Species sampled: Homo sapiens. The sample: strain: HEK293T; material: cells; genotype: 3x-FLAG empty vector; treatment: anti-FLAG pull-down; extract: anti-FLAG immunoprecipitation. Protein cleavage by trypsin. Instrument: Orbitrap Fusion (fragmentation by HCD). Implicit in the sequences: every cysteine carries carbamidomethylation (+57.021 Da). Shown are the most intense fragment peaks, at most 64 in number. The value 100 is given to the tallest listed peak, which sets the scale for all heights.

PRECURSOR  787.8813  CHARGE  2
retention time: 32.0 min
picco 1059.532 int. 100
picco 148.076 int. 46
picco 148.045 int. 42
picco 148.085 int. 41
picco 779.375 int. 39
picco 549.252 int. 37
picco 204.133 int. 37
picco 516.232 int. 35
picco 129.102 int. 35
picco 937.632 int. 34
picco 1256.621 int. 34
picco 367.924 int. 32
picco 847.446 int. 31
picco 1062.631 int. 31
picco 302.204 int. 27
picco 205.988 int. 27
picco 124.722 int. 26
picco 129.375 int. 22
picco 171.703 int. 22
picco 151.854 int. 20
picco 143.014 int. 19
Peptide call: KEEEPDKAVTEDGK
Conf.: strong, 90%
Alternative assignments: none in contention
Precursor mass error: +0.6 ppm
Intensity explained: 47%
Bond coverage: 5 of 13
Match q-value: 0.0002
Peaks accounted for: y1-18 at 129.10; y2 at 204.13; b4 at 516.23; y5 at 549.25; precursor-17^2 at 779.38; y8 at 847.45; y10 at 1059.53; b11 at 1256.62